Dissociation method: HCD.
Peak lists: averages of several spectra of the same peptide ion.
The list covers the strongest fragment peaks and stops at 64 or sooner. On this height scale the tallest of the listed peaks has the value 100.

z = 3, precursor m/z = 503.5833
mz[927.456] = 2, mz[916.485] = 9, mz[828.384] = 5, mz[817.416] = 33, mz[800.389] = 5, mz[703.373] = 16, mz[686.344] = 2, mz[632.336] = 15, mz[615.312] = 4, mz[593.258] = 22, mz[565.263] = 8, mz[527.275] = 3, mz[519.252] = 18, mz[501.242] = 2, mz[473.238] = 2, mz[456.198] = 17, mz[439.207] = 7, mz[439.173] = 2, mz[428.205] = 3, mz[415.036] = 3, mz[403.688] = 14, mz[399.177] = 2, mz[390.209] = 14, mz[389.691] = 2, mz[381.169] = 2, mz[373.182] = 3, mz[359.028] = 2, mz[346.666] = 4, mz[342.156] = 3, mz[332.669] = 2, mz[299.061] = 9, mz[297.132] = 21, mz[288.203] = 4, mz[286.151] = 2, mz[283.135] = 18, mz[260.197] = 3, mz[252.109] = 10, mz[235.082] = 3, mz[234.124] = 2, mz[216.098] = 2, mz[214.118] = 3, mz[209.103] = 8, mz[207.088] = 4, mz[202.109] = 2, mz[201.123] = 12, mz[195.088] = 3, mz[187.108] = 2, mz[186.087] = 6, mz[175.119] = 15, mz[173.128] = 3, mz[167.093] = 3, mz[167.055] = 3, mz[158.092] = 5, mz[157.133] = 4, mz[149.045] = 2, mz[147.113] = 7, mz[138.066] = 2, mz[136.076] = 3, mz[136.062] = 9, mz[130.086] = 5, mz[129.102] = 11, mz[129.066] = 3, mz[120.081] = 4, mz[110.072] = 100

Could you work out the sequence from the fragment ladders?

With m/z 503.5833 and charge 3+, the precursor has a neutral mass of 1507.728 Da.

y ions read from the C-terminal end; the starting point is water plus a proton (19.018):
y1 175.119: +156.101 = R
y3 390.209: +215.090 = a gap consistent with N + T, or Q + S
y4 519.252: +129.043 = E
y5 632.336: +113.084 = L/I
y6 703.373: +71.037 = A
y7 817.416: +114.043 = N
y8 916.485: +99.069 = V
What is left from the last y ion to MH+: 592.25 = a stretch of undetermined residues

b series, N-terminal end first, starting from the mass of a proton (1.007):
b2 252.109: +251.102 = a gap consistent with H + N
b3 399.177: +147.068 = F
b4 456.198: +57.021 = G
b5 593.258: +137.060 = H

Combined: <gap 251.102>FGHVNALE<gap 215.090>R. These steps give only the mass of each gap. Any L could be I.

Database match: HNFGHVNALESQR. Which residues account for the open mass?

251.102: HN, 251.102 by calculation
215.090: SQ, 215.091 by calculation
Calculated mass 1507.728 Da; observed 1507.728 Da.

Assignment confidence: 99%
Peak annotations:
- imm. H, 110.072
- imm. F, 120.081
- y(1)-NH3, 158.092
- internal GH-CO, 167.093
- y(1), 175.119
- internal NA, 186.087
- internal GH, 195.088
- internal VN, 214.118
- internal SQ, 216.098
- b(2)-NH3, 235.082
- b(2), 252.109
- y(2)-NH3, 286.151
- b(5) 2+, 297.132
- internal FGH, 342.156
- b(6) 2+, 346.666
- y(3)-NH3, 373.182
- b(3)-H2O, 381.169
- y(3), 390.209
- b(3), 399.177
- b(7) 2+, 403.688
- a(4), 428.205
- b(4)-NH3, 439.173
- b(8) 2+, 439.207
- b(4), 456.198
- y(4)-H2O, 501.242
- y(4), 519.252
- y(9) 2+, 527.275
- a(5), 565.263
- b(5), 593.258
- y(5)-NH3, 615.312
- y(5), 632.336
- y(12) 2+, 686.344
- y(6), 703.373
- y(7)-NH3, 800.389
- y(7), 817.416
- y(8), 916.485